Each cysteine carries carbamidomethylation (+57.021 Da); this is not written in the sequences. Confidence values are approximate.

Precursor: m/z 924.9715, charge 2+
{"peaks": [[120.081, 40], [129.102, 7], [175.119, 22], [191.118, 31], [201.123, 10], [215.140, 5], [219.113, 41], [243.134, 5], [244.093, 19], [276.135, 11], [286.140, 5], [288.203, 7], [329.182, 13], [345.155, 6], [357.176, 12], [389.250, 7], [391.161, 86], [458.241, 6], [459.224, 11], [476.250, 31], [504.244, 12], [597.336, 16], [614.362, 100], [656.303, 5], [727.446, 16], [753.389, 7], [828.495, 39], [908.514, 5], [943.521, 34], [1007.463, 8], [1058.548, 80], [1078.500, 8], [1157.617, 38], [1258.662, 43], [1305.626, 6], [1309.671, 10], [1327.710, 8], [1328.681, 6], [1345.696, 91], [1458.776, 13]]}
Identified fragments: 175.12 -> y1; 288.20 -> y2; 389.25 -> y3; 614.36 -> y5; 727.45 -> y6; 828.50 -> y7; 943.52 -> y8; 1058.55 -> y9; 1157.62 -> y10; 1258.66 -> y11; 1345.70 -> y12; 1458.78 -> y13; 219.11 -> b2; 276.14 -> b3; 391.16 -> b4; 504.24 -> b5; 597.34 -> y5-NH3; 1328.68 -> y12-NH3; 191.12 -> a2; 476.25 -> a5; 201.12 -> int. IS; 215.14 -> int. TL; 244.09 -> int. AGD; 286.14 -> int. GDI; 357.18 -> int. AGDI; 120.08 -> immonium F
Best hit: FAGDISTVDDTLPQTLR
Probability: 99%
Alternative assignments: -
Mods: none | Molecular formula: C80H129N21O29 | Theoretical neutral mass: 1847.9265 Da | Explained intensity: 88% | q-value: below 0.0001 | Order taken from the database: F1-A2, P13-Q14

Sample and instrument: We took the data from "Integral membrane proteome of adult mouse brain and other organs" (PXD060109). Organism: Mus musculus. Sample conditions: genotype: wild type; material: kidney; extract: integral membrane fraction (carbonate-extracted); time: adult. Protein cleavage by trypsin.